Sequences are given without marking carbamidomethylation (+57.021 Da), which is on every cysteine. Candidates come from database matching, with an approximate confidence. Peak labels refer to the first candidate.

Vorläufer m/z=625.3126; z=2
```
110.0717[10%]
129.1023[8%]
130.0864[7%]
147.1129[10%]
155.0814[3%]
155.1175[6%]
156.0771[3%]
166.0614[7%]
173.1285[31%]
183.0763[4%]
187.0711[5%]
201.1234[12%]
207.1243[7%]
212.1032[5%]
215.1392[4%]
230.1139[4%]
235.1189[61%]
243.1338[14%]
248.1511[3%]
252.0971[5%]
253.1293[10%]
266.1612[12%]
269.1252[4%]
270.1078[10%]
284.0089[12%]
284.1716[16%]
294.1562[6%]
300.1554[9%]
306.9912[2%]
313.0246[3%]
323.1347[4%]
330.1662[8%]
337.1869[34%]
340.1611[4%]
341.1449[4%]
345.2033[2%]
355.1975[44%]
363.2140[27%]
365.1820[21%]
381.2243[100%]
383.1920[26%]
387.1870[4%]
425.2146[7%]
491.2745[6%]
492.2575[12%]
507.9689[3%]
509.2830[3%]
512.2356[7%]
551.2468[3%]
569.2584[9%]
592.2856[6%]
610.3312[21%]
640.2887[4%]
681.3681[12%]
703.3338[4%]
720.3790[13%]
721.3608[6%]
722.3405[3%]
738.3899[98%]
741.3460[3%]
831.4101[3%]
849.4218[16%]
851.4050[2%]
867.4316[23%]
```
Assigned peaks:
mz,ion
147.1129,y1 +K
284.1716,y2 +H
381.2243,y3 +P
509.2830,y4 +Q
610.3312,y5 +T
681.3681,y6 +A
738.3899,y7 +G
867.4316,y8 +E
183.0763,b2 +[-17.0265]-QA
270.1078,b3 +S
383.1920,b4 +L
512.2356,b5 +E
569.2584,b6 +G
640.2887,b7 +A
741.3460,b8 +T
129.1023,y1-H2O
130.0864,y1-NH3
266.1612,y2-H2O
363.2140,y3-H2O
491.2745,y4-H2O
492.2575,y4-NH3
720.3790,y7-H2O
721.3608,y7-NH3
849.4218,y8-H2O
425.2146,y8-H2O^2
252.0971,b3-H2O
365.1820,b4-H2O
551.2468,b6-H2O
155.0814,a2
355.1975,a4
173.1285,internal-SL-CO
187.0711,internal-EG
201.1234,internal-SL
207.1243,internal-PH-CO
212.1032,internal-TQ-H2O
215.1392,internal-LE-CO
230.1139,internal-TQ
235.1189,internal-PH
243.1338,internal-LE
300.1554,internal-LEG
330.1662,internal-SLE
387.1870,internal-SLEG
110.0717,immonium H
Proposed peptide: [-17.0265]-QASLEGATQPHK, 0.99
Modified residues: cyclisation to pyroglutamate on the N-terminus; Monoisotopic mass: 1248.6099 Da; Precursor error: +0.6 ppm; Backbone bonds with an ion: 10 of 11; Source protein: Omega-hydroxyceramide transacylase (PNPLA1, Q8N8W4); Location: 301-312; Neutral mass: 1248.611 Da

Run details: This one is from Homo sapiens. The proteins had been digested by trypsin. Fragmentation was carried out by HCD.